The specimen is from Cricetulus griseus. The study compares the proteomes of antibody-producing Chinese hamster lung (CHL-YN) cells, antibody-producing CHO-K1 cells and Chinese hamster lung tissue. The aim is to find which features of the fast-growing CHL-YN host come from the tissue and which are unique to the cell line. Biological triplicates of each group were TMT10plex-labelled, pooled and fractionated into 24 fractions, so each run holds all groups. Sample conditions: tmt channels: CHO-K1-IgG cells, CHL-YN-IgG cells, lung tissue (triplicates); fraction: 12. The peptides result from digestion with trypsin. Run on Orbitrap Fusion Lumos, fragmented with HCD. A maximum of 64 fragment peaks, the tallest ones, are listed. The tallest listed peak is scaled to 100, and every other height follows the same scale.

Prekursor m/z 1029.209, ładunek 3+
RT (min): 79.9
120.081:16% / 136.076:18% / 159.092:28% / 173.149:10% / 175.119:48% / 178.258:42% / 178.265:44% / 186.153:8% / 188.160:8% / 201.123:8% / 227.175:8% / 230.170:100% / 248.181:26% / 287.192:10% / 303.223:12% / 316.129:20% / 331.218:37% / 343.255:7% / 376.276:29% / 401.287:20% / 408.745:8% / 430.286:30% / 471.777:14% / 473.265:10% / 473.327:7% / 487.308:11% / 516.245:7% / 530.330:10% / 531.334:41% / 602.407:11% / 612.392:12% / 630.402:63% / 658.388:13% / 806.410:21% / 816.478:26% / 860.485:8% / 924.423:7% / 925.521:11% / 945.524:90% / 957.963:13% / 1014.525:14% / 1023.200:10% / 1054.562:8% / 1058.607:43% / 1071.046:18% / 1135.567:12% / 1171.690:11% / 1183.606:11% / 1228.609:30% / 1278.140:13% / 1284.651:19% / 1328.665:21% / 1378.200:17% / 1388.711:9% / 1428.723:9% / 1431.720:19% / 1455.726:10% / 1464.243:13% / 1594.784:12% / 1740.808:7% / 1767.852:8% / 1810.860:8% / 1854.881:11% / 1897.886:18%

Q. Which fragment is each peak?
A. [(120.081, "immonium F"), (136.076, "immonium Y"), (159.092, "immonium W"), (175.119, "y1"), (201.123, "internal VT"), (227.175, "internal LI"), (230.170, "cleaved tag"), (303.223, "a1"), (316.129, "internal WE"), (331.218, "b1"), (401.287, "y3"), (430.286, "b2"), (471.777, "y7^2"), (516.245, "internal TVWE"), (530.330, "y4"), (531.334, "b3"), (602.407, "a4"), (612.392, "b4-H2O"), (630.402, "b4"), (658.388, "y5"), (806.410, "y12^2"), (816.478, "b5"), (925.521, "y7-NH3"), (945.524, "b6"), (957.963, "y15^2"), (1023.200, "precursor-H2O^3"), (1054.562, "y8-NH3"), (1058.607, "b7"), (1071.046, "y17^2"), (1135.567, "y18^2"), (1171.690, "b8"), (1183.606, "y9-NH3"), (1228.609, "y19^2"), (1278.140, "y20^2"), (1284.651, "y10-NH3"), (1328.665, "y21^2"), (1378.200, "y22^2"), (1431.720, "y11-NH3"), (1594.784, "y12-NH3"), (1810.860, "y14-NH3"), (1897.886, "y15-NH3")]

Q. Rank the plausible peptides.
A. (tmt)-TVTVWELISSEYFTEEQRQELLR, confident